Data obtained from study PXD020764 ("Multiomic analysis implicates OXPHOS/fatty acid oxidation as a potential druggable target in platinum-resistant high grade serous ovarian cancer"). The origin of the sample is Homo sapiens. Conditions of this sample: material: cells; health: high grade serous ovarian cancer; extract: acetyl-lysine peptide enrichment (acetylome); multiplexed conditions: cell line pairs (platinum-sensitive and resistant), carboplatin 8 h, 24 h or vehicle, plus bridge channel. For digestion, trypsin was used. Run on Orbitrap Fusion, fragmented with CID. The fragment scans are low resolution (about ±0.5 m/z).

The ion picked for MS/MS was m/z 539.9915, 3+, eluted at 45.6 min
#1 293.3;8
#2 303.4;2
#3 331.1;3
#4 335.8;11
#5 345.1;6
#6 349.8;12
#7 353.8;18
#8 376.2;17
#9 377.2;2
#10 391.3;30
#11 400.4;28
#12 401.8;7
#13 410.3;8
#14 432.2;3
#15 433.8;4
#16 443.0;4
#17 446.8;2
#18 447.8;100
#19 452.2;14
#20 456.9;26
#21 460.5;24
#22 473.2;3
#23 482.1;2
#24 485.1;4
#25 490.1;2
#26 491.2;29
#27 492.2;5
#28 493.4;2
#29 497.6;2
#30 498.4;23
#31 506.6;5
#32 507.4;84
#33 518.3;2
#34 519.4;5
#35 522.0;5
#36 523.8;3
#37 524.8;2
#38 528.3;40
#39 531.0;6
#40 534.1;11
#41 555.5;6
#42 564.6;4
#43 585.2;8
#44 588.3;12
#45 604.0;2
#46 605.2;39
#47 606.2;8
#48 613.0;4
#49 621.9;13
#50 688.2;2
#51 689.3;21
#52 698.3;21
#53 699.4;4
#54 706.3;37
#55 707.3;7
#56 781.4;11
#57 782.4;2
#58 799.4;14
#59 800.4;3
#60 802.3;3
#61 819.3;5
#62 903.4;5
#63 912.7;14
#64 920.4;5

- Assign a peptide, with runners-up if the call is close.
  [+229.1629]-ANK[+42.0106]ITITNDK[+229.1629]
Conf.: 99%

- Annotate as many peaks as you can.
  293.3 -> b3²⁺, 349.8 -> b4²⁺, 353.8 -> y4²⁺, 376.2 -> y1, 377.2 -> y1+i, 391.3 -> b5-H2O²⁺, 400.4 -> b5²⁺, 410.3 -> y5²⁺, 447.8 -> b6-H2O²⁺, 452.2 -> y6-NH3²⁺ or y6-H2O²⁺, 456.9 -> b6²⁺, 460.5 -> y6²⁺, 473.2 -> y2-H2O, 491.2 -> y2, 492.2 -> y2+i, 498.4 -> b7-H2O²⁺, 507.4 -> b7²⁺, 534.1 -> parent-H2O³⁺, 585.2 -> b3, 588.3 -> y3-NH3, 605.2 -> y3, 606.2 -> y3+i, 621.9 -> b9²⁺, 689.3 -> y4-NH3, 698.3 -> b4, 699.4 -> b4+i, 706.3 -> y4, 707.3 -> y4+i, 781.4 -> b5-H2O, 799.4 -> b5, 800.4 -> b5+i, 819.3 -> y5, 920.4 -> y6

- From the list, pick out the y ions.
  y1, y2, y3, y4, y5 and y6.